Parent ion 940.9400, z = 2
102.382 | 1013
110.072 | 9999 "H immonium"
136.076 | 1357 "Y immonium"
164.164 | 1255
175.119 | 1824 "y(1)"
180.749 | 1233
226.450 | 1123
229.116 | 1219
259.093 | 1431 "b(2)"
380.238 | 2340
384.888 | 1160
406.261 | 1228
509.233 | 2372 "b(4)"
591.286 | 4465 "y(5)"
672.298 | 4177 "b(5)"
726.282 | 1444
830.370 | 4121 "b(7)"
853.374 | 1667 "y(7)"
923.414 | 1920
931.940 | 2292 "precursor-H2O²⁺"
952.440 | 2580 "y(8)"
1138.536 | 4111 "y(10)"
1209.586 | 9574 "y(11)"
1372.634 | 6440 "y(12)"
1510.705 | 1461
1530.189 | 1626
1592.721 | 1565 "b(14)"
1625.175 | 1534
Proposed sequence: EELHYASVVFDSNTNR
Probability: 99%
Other candidates: nothing close
Explained intensity: 76%
Source protein: CMRF35-like molecule 8 (CD300A, Q9UGN4)
Location: 263-278
Precursor neutral mass: 1879.865 Da
Order taken from the database: L3-H4, F10-D11, S12-T14

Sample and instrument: Species: Homo sapiens. Experimental condition: material: formalin-fixed paraffin-embedded tumor tissue; clinical group: diffuse large B-cell lymphoma; mixed: patient tumor and super-SILAC cell line standard; extract: tryptic peptides, strong anion exchange fractionation. Protease for the digest: trypsin. Frag. method: HCD.